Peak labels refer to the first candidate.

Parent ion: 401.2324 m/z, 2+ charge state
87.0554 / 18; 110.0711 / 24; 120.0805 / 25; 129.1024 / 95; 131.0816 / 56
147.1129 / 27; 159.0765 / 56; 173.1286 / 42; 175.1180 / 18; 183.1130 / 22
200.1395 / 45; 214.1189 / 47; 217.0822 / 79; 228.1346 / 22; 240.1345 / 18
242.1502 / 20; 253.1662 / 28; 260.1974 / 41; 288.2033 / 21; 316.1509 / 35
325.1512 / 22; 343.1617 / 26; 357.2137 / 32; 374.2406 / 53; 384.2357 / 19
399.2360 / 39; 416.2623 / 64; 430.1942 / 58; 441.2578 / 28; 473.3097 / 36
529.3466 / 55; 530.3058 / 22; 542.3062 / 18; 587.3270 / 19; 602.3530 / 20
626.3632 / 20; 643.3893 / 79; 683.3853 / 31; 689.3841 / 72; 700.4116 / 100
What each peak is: 416.26: y3 +RQL | 529.35: y4 +L | 643.39: y5 +N | 700.41: y6 +G | 159.08: b2 +TG | 542.31: b5 +NLR | 242.15: y2-H2O | 399.24: y3-NH3 | 626.36: y5-NH3 | 683.39: y6-NH3 | 131.08: a2 | 384.24: NLR internal | 441.26: GNLR internal | 87.06: Imm-N
Sequences that fit: {"TGNLRQL": 0.99}
Modifications: none
Chemical formula: C33H60N12O11
Calculated mass: 800.4505 Da
Share of listed intensity explained: 39%
Measured neutral mass: 800.450 Da
Order not shown by the fragments: Q6-L7

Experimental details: Organism of origin: Caenorhabditis elegans. Recorded for this sample: strain: syp-4::ha(ie29); gfp::cosa-1(meIs8); genotype: HA-tagged SYP-4, GFP-tagged COSA-1; material: meiotic nuclei from germline; time: young adult (48 hours after L1); medium: peptone-enriched nematode growth medium with E. coli OP50; treatment: bait: anti-HA antibody (SYP-4::HA); extract: anti-HA immunoprecipitation, in-gel digestion. Protease: chymotrypsin.